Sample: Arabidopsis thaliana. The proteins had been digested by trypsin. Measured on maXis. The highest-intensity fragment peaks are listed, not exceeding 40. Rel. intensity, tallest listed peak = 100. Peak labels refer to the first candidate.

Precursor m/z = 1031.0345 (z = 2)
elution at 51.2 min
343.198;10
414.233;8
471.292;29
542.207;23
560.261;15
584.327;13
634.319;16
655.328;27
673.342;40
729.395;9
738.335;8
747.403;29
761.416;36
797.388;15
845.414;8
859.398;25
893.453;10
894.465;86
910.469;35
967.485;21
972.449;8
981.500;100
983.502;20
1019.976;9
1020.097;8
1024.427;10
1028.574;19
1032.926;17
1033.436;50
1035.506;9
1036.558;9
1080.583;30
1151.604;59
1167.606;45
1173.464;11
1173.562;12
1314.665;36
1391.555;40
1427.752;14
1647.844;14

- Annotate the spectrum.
  471.292 = y4, 894.465 = y8, 981.500 = y9 +S, 1151.604 = y11 +GI, 1314.665 = y12 +Y, 1427.752 = y13 +L, 1647.844 = y15 +GY, 343.198 = b3 +TQI, 414.233 = b4 +A, 634.319 = b6 +GY, 747.403 = b7 +L, 910.469 = b8 +Y, 967.485 = b9 +G, 1080.583 = b10 +I, 1167.606 = b11 +S, 729.395 = b7-H2O

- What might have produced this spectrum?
  TQIAGYLYGISPPDNPQVK
Confidence: 0.99

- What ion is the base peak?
  m/z 981.500 is assigned as y9, that is, the last 9 residues (SPPDNPQVK), charge 1+.

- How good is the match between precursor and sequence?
  The calculated m/z equals 1031.0362; accordingly, the error equals -1.7 ppm.